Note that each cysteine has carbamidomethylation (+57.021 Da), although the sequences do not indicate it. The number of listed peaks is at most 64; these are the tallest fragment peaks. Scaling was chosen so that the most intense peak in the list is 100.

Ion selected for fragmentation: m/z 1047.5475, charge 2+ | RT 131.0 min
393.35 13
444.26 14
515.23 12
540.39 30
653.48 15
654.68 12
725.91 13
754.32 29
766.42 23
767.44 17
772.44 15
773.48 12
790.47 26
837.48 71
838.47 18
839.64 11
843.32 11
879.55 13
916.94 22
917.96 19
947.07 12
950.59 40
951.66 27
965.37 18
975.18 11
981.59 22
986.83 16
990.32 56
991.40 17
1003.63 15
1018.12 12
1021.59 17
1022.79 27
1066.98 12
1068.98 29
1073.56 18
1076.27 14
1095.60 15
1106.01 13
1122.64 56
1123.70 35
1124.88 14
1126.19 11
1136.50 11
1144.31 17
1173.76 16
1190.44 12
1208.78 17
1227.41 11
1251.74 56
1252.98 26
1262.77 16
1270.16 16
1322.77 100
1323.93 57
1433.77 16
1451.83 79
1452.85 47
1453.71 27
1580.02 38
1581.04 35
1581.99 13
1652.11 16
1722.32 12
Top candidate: DEQAAKEAETAIALIFARF
Posterior probability: 0.99
Theoretical neutral mass: 2093.0793 Da | Share of listed intensity explained: 63% | From protein: Elongation factor 1-gamma (tef3, P40921) | Residues: 122-140 | Protein's organism: Schizosaccharomyces pombe | Precursor neutral mass: 2093.080 Da
Identified fragments:
m/z 393.35: y3
m/z 540.39: y4
m/z 653.48: y5
m/z 766.42: y6
m/z 837.48: y7
m/z 950.59: y8
m/z 1021.59: y9
m/z 1122.64: y10
m/z 1251.74: y11
m/z 1322.77: y12
m/z 1451.83: y13
m/z 1580.02: y14
m/z 790.47: y14^2
m/z 990.32: y18^2
m/z 444.26: b4
m/z 515.23: b5
m/z 772.44: b7
m/z 843.32: b8
m/z 1073.56: b10
m/z 1003.63: y9-18
m/z 1433.77: y13-18
m/z 754.32: b7-18
m/z 838.47: y7 isotope
m/z 951.66: y8 isotope
m/z 1123.70: y10 isotope
m/z 1323.93: y12 isotope
m/z 1452.85: y13 isotope
m/z 1581.04: y14 isotope

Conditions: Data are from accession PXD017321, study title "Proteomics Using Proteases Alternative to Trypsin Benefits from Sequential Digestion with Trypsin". Sample: Schizosaccharomyces pombe OY26. Sample details: strain: oy26; material: whole cell lysate; extract: in-gel digest with AspN. Proteolysis was carried out with Asp-N. Spectra from LTQ Orbitrap Elite, fragmentation method CID. Low-resolution MS/MS; allow 0.5 m/z on fragment masses.